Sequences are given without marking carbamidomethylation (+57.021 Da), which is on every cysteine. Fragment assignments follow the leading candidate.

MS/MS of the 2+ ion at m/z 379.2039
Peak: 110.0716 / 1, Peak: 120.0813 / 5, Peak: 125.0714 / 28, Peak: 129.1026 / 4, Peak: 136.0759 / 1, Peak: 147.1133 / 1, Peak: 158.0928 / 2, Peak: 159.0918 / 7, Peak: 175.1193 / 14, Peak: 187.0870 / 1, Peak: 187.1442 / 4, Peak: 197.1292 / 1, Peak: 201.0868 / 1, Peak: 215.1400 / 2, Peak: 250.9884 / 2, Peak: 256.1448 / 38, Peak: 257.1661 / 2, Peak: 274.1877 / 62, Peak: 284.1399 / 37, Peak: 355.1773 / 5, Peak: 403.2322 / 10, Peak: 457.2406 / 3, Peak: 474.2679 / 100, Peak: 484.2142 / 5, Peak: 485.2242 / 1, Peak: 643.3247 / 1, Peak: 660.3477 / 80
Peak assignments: 158.09 y1-NH3; 159.09 Imm-W; 175.12 y1; 201.09 int(AE); 256.14 a2; 274.19 y2; 284.14 b2; 355.18 b3; 403.23 y3; 457.24 y4-NH3; 474.27 y4; 643.32 y5-NH3; 660.35 y5
Putative peptide: PWAEVR (99%)
Modified residues: none
Chemical formula: C35H52N10O9
Theoretical neutral mass: 756.3919 Da
Precursor error: +1.8 ppm
Share of listed intensity explained: 86%
From protein: Obscurin-like protein 1 (OBSL1, O75147)
Neutral mass: 756.393 Da

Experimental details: The sample is from Homo sapiens. The sample was digested using trypsin. Fragmentation = HCD.